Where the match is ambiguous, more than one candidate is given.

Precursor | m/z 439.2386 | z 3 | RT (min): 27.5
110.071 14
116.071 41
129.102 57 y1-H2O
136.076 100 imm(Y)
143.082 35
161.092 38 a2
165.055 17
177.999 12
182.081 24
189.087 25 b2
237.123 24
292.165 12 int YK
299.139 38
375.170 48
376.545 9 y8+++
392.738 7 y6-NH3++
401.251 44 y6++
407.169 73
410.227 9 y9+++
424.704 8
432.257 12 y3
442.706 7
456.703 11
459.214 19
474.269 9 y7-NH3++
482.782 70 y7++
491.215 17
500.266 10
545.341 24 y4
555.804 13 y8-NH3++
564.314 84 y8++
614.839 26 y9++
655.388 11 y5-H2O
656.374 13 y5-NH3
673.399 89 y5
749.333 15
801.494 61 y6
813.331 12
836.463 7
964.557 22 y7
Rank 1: STYYKQLREK
Certainty: 99%
Other possibilities: none close
Elemental formula: C59H94N16O18 | Theoretical neutral mass: 1314.6932 Da | Mass error: +0.6 ppm | Intensity explained: 63% | Source protein: 4-hydroxyphenylpyruvate dioxygenase (HPD, P32754) | Taxon: Homo sapiens

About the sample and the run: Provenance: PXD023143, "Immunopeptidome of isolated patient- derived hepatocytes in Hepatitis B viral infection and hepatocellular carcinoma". The sample is from Homo sapiens. Experimental condition: extract: HLA-I bound peptides (immunoprecipitation). The peptides went into the measurement without being digested by a protease. The peptide ions were fragmented by HCD; the mass spectrometer was Orbitrap Fusion Lumos.